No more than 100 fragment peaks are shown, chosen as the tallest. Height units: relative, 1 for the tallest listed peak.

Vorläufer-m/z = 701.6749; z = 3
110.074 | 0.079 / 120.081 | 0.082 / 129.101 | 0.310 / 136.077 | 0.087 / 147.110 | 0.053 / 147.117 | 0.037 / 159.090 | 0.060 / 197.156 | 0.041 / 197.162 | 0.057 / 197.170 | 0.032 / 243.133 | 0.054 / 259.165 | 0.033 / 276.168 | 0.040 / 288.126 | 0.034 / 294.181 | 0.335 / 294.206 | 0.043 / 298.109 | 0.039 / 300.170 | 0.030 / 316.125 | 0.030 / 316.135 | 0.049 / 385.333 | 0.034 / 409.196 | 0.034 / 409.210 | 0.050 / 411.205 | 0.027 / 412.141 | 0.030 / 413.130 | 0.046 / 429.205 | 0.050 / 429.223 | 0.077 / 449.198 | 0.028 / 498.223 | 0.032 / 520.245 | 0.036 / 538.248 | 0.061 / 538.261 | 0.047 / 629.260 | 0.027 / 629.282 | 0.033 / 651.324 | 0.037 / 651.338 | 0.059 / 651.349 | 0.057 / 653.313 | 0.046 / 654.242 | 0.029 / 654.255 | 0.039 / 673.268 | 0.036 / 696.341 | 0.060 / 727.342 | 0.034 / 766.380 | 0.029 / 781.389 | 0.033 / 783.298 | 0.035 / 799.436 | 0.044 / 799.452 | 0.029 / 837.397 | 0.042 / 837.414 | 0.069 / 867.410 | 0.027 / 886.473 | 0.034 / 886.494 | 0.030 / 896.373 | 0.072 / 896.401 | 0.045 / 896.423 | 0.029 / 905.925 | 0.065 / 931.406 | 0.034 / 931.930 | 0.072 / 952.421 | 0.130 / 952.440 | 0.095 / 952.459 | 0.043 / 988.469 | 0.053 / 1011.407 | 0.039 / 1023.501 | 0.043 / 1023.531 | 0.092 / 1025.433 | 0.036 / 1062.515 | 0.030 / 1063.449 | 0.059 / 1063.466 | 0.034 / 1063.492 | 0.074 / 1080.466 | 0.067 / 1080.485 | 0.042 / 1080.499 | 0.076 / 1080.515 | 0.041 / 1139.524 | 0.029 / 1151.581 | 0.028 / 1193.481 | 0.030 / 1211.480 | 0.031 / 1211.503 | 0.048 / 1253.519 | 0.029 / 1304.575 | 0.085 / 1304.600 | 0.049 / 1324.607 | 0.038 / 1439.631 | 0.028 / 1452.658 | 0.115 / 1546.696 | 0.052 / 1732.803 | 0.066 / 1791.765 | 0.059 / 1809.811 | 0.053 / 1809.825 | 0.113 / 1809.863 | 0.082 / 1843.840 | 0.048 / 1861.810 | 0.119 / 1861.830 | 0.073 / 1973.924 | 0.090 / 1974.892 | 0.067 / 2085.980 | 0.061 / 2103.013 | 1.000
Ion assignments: 2103.013 p; 294.181 y2; 129.101 y1-H2O; 952.421 y8; 1452.658 b12; 1809.825 b15; 1023.531 b8; 1304.575 y11; 120.081 imm. F; 110.074 imm. H; 1861.830 y15; 1974.892 y16; 1732.803 y14; 538.248 y4; 159.090 imm. W; 651.338 y5; 147.110 y1; 1546.696 y13; 409.210 y3; 1843.840 y15-H2O; 799.436 b6; 837.397 y7; 1080.485 y9; 276.168 y2-H2O; 520.245 y4-H2O; 886.473 b7; 1063.466 y9-NH3; 931.406 y15++; 896.423 b15-H2O++; 1151.581 b9
Potential peptides:
#1 KIEWLESHQDADIEDFK, confident
Modified residues: none
Calculated monoisotopic mass: 2101.9956 Da
Share of listed intensity explained: 50%
Cleavages seen: 14 of 16
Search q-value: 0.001
Organism: Homo sapiens
Observed mass: 2102.003 Da
Residues whose order the peaks leave open: L5-E6, A11-D12

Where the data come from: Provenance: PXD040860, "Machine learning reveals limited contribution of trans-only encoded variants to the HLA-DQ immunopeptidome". Taxonomy: Homo sapiens. Sample conditions: run type: fraction series; strain: IHW09004; material: HLA-homozygous B lymphoblastoid cells; medium: RPMI with 15% fetal bovine serum and sodium pyruvate; extract: HLA-DQ-bound peptides (SPVL3 antibody affinity eluate); fraction: RP-HPLC fraction 22. Measurement was carried out with no protease digestion. Instrument = TripleTOF 5600.